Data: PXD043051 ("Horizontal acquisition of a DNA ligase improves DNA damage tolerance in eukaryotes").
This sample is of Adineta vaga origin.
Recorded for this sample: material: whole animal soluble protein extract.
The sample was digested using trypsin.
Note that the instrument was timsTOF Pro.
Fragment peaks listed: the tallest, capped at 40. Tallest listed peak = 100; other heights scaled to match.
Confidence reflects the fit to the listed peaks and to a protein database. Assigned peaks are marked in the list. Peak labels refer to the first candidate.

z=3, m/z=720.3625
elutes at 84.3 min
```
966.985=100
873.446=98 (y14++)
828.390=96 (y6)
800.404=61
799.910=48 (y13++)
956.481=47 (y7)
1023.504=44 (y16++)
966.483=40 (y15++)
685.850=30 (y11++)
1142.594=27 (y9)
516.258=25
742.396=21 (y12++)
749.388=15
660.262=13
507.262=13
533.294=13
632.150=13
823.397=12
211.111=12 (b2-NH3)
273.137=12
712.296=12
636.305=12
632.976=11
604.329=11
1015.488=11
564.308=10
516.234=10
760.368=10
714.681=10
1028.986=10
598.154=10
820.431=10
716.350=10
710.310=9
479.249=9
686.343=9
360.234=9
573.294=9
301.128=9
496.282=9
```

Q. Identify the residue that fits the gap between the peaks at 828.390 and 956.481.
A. It works out to 128.091, which fits lysine (K) (residue mass 128.095).

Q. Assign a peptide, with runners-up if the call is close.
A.
1. INWFDLDLSVKPYETYR (prob. 0.99)

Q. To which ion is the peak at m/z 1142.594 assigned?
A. It is y9 at m/z 1142.594: the last 9 residues (SVKPYETYR), charge 1+.